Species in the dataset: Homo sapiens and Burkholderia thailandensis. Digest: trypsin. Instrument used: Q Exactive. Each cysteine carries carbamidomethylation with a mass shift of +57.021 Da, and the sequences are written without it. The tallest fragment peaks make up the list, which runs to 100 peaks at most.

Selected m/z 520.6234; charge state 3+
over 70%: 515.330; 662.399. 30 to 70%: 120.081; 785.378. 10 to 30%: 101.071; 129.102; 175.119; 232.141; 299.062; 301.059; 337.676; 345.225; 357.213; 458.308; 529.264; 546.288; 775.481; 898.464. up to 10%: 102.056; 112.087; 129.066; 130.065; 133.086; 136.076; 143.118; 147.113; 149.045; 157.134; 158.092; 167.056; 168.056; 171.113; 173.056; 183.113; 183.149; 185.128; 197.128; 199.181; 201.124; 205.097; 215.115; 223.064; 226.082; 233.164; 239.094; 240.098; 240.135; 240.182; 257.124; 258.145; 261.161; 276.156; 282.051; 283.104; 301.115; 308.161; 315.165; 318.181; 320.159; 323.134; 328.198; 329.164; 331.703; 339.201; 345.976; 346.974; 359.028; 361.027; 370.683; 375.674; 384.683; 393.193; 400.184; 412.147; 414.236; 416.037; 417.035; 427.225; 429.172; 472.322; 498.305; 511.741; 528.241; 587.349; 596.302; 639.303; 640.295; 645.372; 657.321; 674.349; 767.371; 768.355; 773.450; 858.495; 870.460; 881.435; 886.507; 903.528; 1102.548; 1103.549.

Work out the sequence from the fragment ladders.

The 3+ precursor at m/z 520.6234 corresponds to a neutral mass of 1558.848 Da.

y ladder, read from the C-terminal end, beginning with water plus a proton (19.018):
y1 175.119: +156.101 = R
y2 232.141: +57.022 = G
y3 345.225: +113.084 = L/I
y4 458.308: +113.083 = L/I
y5 515.330: +57.022 = G
y6 662.399: +147.069 = F
y7 775.481: +113.082 = L/I
How far from the last y ion to MH+? 784.37 = an unassigned stretch

With a proton (1.007) as the starting point, the b ladder from the N-terminus reads:
b2 258.145: +257.138 = a gap (could be E + K, or R + T, in either order)
b3 357.213: +99.068 = V
b4 414.236: +57.023 = G
b5 529.264: +115.028 = D
b6 657.321: +128.057 = Q
b7 785.378: +128.057 = Q
b8 898.464: +113.086 = L/I
b10 1102.548: +204.084 = a gap (could be F + G, in either order)

Reading, N- to C-terminus: <gap 257.138>VGDQQLFGLLGR (unresolved stretches are given as masses). L stands for leucine or isoleucine, which have the same mass.

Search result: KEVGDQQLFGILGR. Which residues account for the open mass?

The gap of 257.138 is KE, calculated 257.138.
Its calculated mass is 1558.847 Da, and the precursor gives 1558.848.

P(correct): 0.99
Peak identities: y(1) +R (175.119), y(2) +G (232.141), y(3) +L (345.225), y(4) +I (458.308), y(5) +G (515.330), y(6) +F (662.399), y(6)(2+) (331.703), y(7) +L (775.481), b(2) +KE (258.145), b(3) +V (357.213), b(4) +G (414.236), b(5) +D (529.264), b(6) +Q (657.321), b(6)(2+) (329.164), b(7) +Q (785.378), b(7)(2+) (393.193), b(8) +L (898.464), b(10) +FG (1102.548), y(1)-17 (158.092), y(2)-17 (215.115), y(3)-17 (328.198), y(5)-17 (498.305), y(6)-17 (645.372), y(8)-17 (886.507), b(2)-18 (240.135), b(3)-18 (339.201), b(6)-17 (640.295), b(6)-18(2+) (320.159), b(7)-18 (767.371), b(7)-17 (768.355), b(7)-17(2+) (384.683), b(8)-17 (881.435), internal GI-28 (143.118), internal GI (171.113), internal GD (173.056), internal FG (205.097), internal LF-28 (233.164), internal QQ (257.124), internal LF (261.161), internal GDQ (301.115), internal LFG (318.181), internal VGDQ (400.184), internal GDQQ (429.172), imm(Q) (101.071), imm(E) (102.056), imm(R-17) (112.087), imm(F) (120.081), b(10) 13C (1103.549)